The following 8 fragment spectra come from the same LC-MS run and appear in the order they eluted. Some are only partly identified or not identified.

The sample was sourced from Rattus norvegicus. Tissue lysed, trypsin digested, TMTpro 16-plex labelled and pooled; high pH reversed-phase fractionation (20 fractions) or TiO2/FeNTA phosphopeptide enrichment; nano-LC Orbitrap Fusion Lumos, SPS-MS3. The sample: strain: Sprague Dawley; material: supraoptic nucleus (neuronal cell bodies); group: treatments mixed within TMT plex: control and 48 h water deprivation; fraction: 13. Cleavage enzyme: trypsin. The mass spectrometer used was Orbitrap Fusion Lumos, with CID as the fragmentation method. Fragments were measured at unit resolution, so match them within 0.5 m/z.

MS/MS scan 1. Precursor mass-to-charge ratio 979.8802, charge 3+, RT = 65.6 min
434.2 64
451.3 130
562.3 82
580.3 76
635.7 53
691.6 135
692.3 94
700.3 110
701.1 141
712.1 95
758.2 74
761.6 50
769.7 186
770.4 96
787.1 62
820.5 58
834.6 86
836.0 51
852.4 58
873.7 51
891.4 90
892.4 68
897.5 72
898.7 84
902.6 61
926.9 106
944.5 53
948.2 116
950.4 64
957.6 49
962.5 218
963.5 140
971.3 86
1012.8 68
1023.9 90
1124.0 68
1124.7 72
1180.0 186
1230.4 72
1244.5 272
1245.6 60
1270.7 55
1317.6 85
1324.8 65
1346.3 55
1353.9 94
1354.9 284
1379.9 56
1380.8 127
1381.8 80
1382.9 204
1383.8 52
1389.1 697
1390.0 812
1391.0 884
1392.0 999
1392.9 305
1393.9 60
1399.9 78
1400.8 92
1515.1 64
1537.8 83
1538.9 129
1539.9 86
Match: [+304.2071]-EQEAEK[+304.2071]VDEEEK[+304.2071]EK[+304.2071] as its M+1 isotope (98%)
Modifications: a TMTpro tag on the N-terminus, a TMTpro tag on K6, a TMTpro tag on K12 and a TMTpro tag on K14 | Formula: C102[13C]28H214N22[15N]8O44 | Theoretical neutral mass: 2935.6132 Da | Protein's organism: Rattus norvegicus | Precursor neutral mass: 2936.619 Da (M+1 peak)
Assignments:
b8++: 769.7
b3: 691.6
y1: 451.3
b7++: 712.1
b5: 891.4
y9++: 1023.9
b10++: 898.7
b8: 1537.8
b2: 562.3
y6: 1399.9
y2: 580.3
y7++: 758.2
y4-NH3: 1124.7
y3: 1012.8
b1: 434.2
y5: 1270.7

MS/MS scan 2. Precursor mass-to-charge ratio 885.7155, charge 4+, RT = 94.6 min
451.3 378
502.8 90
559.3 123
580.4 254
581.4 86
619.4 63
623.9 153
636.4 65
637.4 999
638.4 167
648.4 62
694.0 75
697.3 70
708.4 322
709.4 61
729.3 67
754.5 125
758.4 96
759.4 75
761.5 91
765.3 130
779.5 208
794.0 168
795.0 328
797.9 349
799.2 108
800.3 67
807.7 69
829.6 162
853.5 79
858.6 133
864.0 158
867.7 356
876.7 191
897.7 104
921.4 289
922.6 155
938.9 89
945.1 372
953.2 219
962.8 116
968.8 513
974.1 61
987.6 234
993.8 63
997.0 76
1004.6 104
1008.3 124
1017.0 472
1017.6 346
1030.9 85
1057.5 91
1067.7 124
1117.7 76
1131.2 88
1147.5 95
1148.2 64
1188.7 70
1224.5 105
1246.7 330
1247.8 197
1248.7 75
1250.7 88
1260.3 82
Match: [+304.2071]-DVELNELEPEK[+304.2071]QPMN[+0.9840]AADGAAAGEK[+304.2071] (90%)
Modifications: a TMTpro tag on the N-terminus, a TMTpro tag on K11, deamidation on N15 and a TMTpro tag on K25 | Formula: C133[13C]21H250N32[15N]6O53S | Theoretical neutral mass: 3538.8283 Da | Protein's organism: Rattus norvegicus | Precursor neutral mass: 3538.833 Da
Assignments:
y3: 637.4
b12++: 1017.0
y1: 451.3
b8: 1246.7
y4: 708.4
y2: 580.4
b11++: 953.2
y5: 779.5
b8 M+1: 1247.8
y3 M+1: 638.4
y13++: 754.5
b12-H2O++ or y23+++: 1008.3
b16++: 1224.5
b6: 1004.6
y17++ or y10-NH3: 1147.5
b4: 761.5
b17-H2O++: 1250.7
b14++: 1131.2
y2 M+1: 581.4
b7: 1117.7
b15++: 1188.7
y3-H2O: 619.4
b3: 648.4
y4 M+1: 709.4

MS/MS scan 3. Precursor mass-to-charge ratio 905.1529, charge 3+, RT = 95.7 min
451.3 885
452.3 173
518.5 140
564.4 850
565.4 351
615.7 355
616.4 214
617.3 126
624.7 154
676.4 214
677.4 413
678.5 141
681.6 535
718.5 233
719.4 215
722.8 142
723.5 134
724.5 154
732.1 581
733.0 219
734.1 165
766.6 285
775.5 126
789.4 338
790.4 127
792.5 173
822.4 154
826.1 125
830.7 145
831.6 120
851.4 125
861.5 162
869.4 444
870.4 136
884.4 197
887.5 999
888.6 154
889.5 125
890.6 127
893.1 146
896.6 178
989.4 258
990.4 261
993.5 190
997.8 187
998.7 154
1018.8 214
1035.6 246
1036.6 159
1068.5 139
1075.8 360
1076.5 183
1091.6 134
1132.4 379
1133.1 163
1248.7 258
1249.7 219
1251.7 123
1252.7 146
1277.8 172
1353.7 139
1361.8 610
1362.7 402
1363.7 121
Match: [+304.2071]-QLAQDESTAITSEQN[+0.9840]DILK[+304.2071] (90%) or [+304.2071]-QLAQDESTAITSEQ[+0.9840]NDILK[+304.2071] (10%)
The doubt is over which residue is modified.
Modifications: a TMTpro tag on the N-terminus, deamidation on N15 and a TMTpro tag on K19 | Formula: C103[13C]14H195N25[15N]4O43 | Theoretical neutral mass: 2712.4315 Da | Precursor neutral mass: 2712.437 Da
Assignments, taking the likeliest candidate:
y1: 451.3
y2: 564.4
b10: 1361.8
b11++: 732.1
b10++: 681.6
y3: 677.4
b10 M+1: 1362.7
b18++: 1132.4
b17++: 1075.8
b9-H2O++: 615.7
y2 M+1: 565.4
b12-H2O++: 766.6
b6: 989.4
b9: 1248.7
y6: 1035.6
b9 M+1: 1249.7
b7: 1076.5
y1 M+1: 452.3
y4: 792.5
y6 M+1: 1036.6
b9++: 624.7
y3 M+1: 678.5
b12++ or y4-NH3: 775.5
y8: 1251.7

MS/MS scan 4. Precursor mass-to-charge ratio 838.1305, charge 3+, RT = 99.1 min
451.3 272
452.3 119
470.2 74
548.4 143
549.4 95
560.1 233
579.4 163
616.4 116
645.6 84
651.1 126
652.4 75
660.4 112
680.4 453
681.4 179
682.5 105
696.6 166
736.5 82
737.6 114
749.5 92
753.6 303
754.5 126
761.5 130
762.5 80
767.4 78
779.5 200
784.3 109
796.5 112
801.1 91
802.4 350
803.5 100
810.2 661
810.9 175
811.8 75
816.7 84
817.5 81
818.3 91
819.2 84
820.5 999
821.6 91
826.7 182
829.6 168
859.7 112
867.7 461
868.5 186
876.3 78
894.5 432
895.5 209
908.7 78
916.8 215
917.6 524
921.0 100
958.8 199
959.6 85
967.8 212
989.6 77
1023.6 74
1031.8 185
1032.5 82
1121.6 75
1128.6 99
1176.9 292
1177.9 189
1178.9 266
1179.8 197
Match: [+304.2071]-AIYHTLN[+0.9840]LC[+57.0215]NIDVTQK[+304.2071] (95%)
Modifications: a TMTpro tag on the N-terminus, deamidation on N7, carbamidomethylation on C9 and a TMTpro tag on K16 | Formula: C99[13C]14H184N24[15N]4O33S | Theoretical neutral mass: 2511.3652 Da | Protein's organism: Rattus norvegicus | Precursor neutral mass: 2511.370 Da
Assignments:
b11++: 810.2
b12++: 867.7
y3: 680.4
y5: 894.5
b10++: 753.6
y1: 451.3
b7++: 560.1
b14++: 967.8
y5 M+1: 895.5
y4: 779.5
b15++: 1031.8
y3 M+1: 681.4
b9++: 696.6
y2: 579.4
y4-H2O or a4: 761.5
b8++: 616.4
b11-H2O++: 801.1
y6-H2O: 989.6
b3: 652.4
y7: 1121.6

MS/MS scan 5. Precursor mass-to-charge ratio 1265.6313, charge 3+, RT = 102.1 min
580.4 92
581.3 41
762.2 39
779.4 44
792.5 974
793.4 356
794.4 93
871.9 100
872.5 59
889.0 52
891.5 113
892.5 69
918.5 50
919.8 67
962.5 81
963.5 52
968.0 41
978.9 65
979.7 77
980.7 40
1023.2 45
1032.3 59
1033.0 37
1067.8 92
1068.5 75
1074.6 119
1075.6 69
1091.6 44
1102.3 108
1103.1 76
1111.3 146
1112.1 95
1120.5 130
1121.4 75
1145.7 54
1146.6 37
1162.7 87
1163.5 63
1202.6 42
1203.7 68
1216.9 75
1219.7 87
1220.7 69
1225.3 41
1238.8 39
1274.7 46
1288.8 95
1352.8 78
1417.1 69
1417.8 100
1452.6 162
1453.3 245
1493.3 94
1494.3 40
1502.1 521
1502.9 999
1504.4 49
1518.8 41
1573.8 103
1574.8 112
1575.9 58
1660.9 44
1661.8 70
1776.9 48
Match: [+304.2071]-HYELAGVAEGWEEGTEASPSAVQEAVPDK[+304.2071]E as its M+1 isotope (95%)
Modifications: a TMTpro tag on the N-terminus and a TMTpro tag on K29 | Formula: C154[13C]14H255N37[15N]4O58 | Theoretical neutral mass: 3792.8616 Da | Precursor neutral mass: 3793.872 Da (M+1 peak)
Assignments:
y4: 792.5
b26++: 1502.1
y4 M+1: 793.4
b25++: 1452.6
b18++: 1111.3
b7 or y18++: 1074.6
y5: 891.5
y12 M+1: 1574.8
b18-H2O++: 1102.3
y12: 1573.8
y2: 580.4
b17++: 1067.8
y8: 1219.7
y6: 962.5
y5 M+1: 892.5
y8 M+1: 1220.7
b8: 1145.7
y6 M+1: 963.5
b5: 918.5
b9: 1274.7
y13: 1660.9
y7: 1091.6
y8-NH3: 1202.6
y2 M+1: 581.3
b21++: 1238.8
b8 M+1: 1146.6

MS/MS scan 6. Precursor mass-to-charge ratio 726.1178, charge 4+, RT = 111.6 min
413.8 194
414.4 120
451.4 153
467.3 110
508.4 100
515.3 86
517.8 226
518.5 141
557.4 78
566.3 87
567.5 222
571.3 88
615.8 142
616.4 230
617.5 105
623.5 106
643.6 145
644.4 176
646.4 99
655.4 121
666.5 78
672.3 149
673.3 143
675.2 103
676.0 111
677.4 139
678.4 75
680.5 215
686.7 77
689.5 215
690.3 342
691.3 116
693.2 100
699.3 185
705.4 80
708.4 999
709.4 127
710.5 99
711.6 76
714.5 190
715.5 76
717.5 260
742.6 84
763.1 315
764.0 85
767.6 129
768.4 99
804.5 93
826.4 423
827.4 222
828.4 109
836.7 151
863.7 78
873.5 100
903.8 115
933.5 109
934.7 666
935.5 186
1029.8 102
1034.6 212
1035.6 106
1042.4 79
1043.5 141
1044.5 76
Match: [+304.2071]-LDLSAETPVFPGN[+0.9840]GDEQPLTENPR (80%)
Precursor neutral mass: 2900.442 Da
Assignments:
y17++: 934.7
y7: 826.4
y14++: 763.1
y5: 616.4
y7 M+1: 827.4
b7: 1034.6
y13++: 714.5
y15++: 836.7
b6: 933.5
b7 M+1: 1035.6
y5 M+1: 617.5
b3: 646.4
b5: 804.5
y4: 515.3

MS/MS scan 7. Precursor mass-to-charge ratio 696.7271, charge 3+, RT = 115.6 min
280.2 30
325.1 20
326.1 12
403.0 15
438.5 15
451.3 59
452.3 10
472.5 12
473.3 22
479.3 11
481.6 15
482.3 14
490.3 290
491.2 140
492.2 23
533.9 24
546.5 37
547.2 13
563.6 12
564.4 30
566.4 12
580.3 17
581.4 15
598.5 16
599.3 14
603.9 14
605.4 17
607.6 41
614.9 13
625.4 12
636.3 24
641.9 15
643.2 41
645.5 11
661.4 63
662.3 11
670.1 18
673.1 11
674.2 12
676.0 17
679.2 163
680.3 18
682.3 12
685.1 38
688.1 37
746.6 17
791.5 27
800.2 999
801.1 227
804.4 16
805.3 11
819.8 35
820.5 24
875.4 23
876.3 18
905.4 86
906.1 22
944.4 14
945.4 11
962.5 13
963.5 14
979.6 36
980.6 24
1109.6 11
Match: [+304.2071]-EAN[+0.9840]LAASFGK[+304.2071]PINF (75%)
Precursor neutral mass: 2087.159 Da
Assignments:
b10++: 800.2
y4: 490.3
b12++: 905.4
y9++: 643.2
y8++: 607.6
b8-H2O++: 546.5
y6: 979.6
y2: 280.2
y6 M+1: 980.6
b6: 875.4

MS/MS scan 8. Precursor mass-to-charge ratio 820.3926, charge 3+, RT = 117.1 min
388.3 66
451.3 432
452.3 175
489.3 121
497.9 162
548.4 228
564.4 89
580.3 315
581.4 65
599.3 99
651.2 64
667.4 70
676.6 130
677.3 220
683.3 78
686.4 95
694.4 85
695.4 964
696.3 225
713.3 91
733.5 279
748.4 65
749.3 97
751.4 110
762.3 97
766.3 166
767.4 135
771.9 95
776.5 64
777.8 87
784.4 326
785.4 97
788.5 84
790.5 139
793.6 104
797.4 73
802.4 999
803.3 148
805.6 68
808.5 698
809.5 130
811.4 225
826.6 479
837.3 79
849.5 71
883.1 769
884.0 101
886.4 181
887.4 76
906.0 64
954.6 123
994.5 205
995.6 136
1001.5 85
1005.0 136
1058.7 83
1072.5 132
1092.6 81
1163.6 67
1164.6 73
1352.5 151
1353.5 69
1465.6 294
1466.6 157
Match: [+304.2071]-M[+15.9949]FSEADAC[+47.9847]ELWIDEK[+304.2071] (90%)
Modifications: a TMTpro tag on the N-terminus, oxidation on M1, trioxidation on C8 and a TMTpro tag on K15 | Formula: C94[13C]14H165N19[15N]4O37S2 | Theoretical neutral mass: 2458.1529 Da | Protein's organism: Rattus norvegicus | Precursor neutral mass: 2458.156 Da
Assignments:
y3: 695.4
b12++: 883.1
y4: 808.5
b11++: 826.6
y1: 451.3
y2: 580.3
b10: 1465.6
b10++: 733.5
y3 M+1: 696.3
y5: 994.5
b5: 886.4
y5++: 497.9
b10 M+1: 1466.6
b9: 1352.5
y4-H2O: 790.5
y5 M+1: 995.6
b7: 1072.5
b9++: 676.6
y4 M+1: 809.5
b2: 599.3
b3: 686.4
y8++: 694.4
b6: 1001.5
b4-H2O: 797.4
b9 M+1: 1353.5